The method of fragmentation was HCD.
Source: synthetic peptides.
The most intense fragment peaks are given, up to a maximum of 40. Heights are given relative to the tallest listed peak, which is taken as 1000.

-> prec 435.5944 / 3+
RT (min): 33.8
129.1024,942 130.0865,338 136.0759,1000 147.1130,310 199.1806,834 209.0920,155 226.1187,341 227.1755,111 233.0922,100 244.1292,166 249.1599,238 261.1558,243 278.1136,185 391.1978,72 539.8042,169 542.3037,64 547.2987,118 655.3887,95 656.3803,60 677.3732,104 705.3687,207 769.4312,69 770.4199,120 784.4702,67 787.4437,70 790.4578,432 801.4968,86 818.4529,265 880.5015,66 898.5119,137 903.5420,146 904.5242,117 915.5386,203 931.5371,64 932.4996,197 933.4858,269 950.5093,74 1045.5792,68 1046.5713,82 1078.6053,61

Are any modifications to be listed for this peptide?
No, there is none to report.

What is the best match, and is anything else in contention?
LLYNLRASLNK
ID confidence: 99%

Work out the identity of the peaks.
136.0759 -> immonium Y, 129.1024 -> y(1)-H2O+, 199.1806 -> a(2)+, 130.0865 -> y(1)-NH3+, 147.1130 -> y(1)+, 261.1558 -> y(2)+, 915.5386 -> y(8)+, 278.1136 -> internal YN, 539.8042 -> y(9)++, 244.1292 -> y(2)-NH3+, 903.5420 -> a(8)+, 898.5119 -> y(8)-NH3+, 547.2987 -> internal YNLR, 227.1755 -> b(2)+, 801.4968 -> y(7)+, 391.1978 -> internal LYN, 784.4702 -> y(7)-NH3+, 931.5371 -> b(8)+, 1078.6053 -> y(9)+

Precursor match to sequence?
The calculated value is m/z 435.5943, and the resulting error is +0.1 ppm.

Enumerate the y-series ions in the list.
y1, y2, y7, y8 and y9.